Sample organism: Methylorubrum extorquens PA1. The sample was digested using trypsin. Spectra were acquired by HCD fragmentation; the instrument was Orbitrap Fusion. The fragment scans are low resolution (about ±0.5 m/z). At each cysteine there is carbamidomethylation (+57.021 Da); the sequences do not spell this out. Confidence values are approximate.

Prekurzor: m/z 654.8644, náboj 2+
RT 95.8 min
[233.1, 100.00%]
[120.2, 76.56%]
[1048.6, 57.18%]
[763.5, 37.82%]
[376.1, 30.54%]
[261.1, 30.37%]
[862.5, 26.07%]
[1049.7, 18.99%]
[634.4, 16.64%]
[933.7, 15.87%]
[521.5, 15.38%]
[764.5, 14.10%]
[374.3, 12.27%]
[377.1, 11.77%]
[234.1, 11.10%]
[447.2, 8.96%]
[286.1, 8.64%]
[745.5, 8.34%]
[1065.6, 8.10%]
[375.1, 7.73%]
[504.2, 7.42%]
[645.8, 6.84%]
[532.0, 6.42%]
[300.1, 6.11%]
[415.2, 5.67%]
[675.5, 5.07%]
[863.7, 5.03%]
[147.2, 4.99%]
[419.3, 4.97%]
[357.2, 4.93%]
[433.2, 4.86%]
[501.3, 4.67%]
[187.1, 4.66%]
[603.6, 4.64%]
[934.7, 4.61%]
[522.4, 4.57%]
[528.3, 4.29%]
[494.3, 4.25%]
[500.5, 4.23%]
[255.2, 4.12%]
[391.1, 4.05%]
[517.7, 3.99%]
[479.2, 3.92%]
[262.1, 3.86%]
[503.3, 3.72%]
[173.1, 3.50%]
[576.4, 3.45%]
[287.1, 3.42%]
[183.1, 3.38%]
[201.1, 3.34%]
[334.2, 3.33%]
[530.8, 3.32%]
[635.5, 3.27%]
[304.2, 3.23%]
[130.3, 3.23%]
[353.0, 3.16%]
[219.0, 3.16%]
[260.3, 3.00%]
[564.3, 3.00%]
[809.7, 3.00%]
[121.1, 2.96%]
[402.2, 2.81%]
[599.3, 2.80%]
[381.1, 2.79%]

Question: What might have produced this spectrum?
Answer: FLDAVELFNLK
Conf.: high, 99%

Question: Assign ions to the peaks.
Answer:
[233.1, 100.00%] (a2)
[120.2, 76.56%] (?)
[1048.6, 57.18%] (y9)
[763.5, 37.82%] (y6)
[376.1, 30.54%] (b3)
[261.1, 30.37%] (b2)
[862.5, 26.07%] (y7)
[1049.7, 18.99%] (?)
[634.4, 16.64%] (y5)
[933.7, 15.87%] (y8)
[521.5, 15.38%] (y4)
[764.5, 14.10%] (y6 isotope)
[374.3, 12.27%] (y3)
[377.1, 11.77%] (?)
[234.1, 11.10%] (?)
[447.2, 8.96%] (b4)
[286.1, 8.64%] (?)
[745.5, 8.34%] (y6-H2O)
[1065.6, 8.10%] (?)
[375.1, 7.73%] (?)
[504.2, 7.42%] (y4-NH3)
[645.8, 6.84%] (?)
[532.0, 6.42%] (?)
[300.1, 6.11%] (?)
[415.2, 5.67%] (?)
[675.5, 5.07%] (b6)
[863.7, 5.03%] (y7 isotope)
[147.2, 4.99%] (y1)
[419.3, 4.97%] (a4)
[357.2, 4.93%] (y3-NH3)
[433.2, 4.86%] (?)
[501.3, 4.67%] (?)
[187.1, 4.66%] (?)
[603.6, 4.64%] (?)
[934.7, 4.61%] (y8 isotope)
[522.4, 4.57%] (y4 isotope)
[528.3, 4.29%] (b5-H2O)
[494.3, 4.25%] (?)
[500.5, 4.23%] (?)
[255.2, 4.12%] (?)
[391.1, 4.05%] (?)
[517.7, 3.99%] (?)
[479.2, 3.92%] (?)
[262.1, 3.86%] (?)
[503.3, 3.72%] (y4-H2O)
[173.1, 3.50%] (?)
[576.4, 3.45%] (?)
[287.1, 3.42%] (?)
[183.1, 3.38%] (?)
[201.1, 3.34%] (?)
[334.2, 3.33%] (?)
[530.8, 3.32%] (?)
[635.5, 3.27%] (y5 isotope)
[304.2, 3.23%] (?)
[130.3, 3.23%] (?)
[353.0, 3.16%] (?)
[219.0, 3.16%] (?)
[260.3, 3.00%] (y2)
[564.3, 3.00%] (?)
[809.7, 3.00%] (?)
[121.1, 2.96%] (?)
[402.2, 2.81%] (?)
[599.3, 2.80%] (?)
[381.1, 2.79%] (?)

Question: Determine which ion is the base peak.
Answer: The ion a2 gives the peak at m/z 233.1; it corresponds to the first 2 residues (FL), charge 1+, minus CO.